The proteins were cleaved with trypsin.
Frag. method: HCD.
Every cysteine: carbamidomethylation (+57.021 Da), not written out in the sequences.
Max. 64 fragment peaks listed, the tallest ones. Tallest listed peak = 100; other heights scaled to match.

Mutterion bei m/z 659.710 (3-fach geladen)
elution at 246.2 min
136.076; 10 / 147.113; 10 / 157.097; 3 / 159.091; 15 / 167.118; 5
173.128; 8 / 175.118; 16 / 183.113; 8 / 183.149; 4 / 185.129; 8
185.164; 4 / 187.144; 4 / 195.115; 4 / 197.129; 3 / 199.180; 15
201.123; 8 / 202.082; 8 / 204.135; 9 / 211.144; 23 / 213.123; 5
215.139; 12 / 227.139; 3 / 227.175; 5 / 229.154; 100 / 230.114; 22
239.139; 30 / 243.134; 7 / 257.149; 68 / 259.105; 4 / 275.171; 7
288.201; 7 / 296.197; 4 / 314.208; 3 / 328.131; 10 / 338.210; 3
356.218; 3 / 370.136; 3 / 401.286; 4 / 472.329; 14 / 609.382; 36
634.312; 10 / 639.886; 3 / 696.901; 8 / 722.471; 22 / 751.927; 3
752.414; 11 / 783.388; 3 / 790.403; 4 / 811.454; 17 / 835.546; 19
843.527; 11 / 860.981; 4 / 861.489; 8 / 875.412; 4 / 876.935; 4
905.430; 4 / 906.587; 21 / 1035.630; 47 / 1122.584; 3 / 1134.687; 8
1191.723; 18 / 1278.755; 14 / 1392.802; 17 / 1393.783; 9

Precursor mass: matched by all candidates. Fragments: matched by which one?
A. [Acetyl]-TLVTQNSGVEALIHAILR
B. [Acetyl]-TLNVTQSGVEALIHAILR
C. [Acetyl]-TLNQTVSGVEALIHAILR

The answer is [Acetyl]-TLVTQNSGVEALIHAILR, option A. Matching b and y ions: 19 for A, 15 for B and 15 for C.

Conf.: high, 99%
Peak identities: GV internal (157.097), VT-CO internal (173.128), y1 (175.118), VT-H2O internal (183.113), AL internal (185.129), LI-CO internal (199.180), VT internal (201.123), NS internal (202.082), LI internal (227.175), a2 (229.154), TQ internal (230.114), b2-H2O (239.139), b2 (257.149), NSG internal (259.105), y2 (288.201), LVT-H2O internal (296.197), LVT internal (314.208), b3-H2O (338.210), b3 (356.218), y3 (401.286), y4 (472.329), y5 (609.382), y12++ (639.886), y13++ (696.901), y6 (722.471), y14-H2O++ (751.927), y14-NH3++ (752.414), y15++ (811.454), y7 (835.546), y16++ (860.981), y16++ 13C (861.489), y8 (906.587), y9 (1035.630), y10 (1134.687), y11 (1191.723), y12 (1278.755), y13 (1392.802)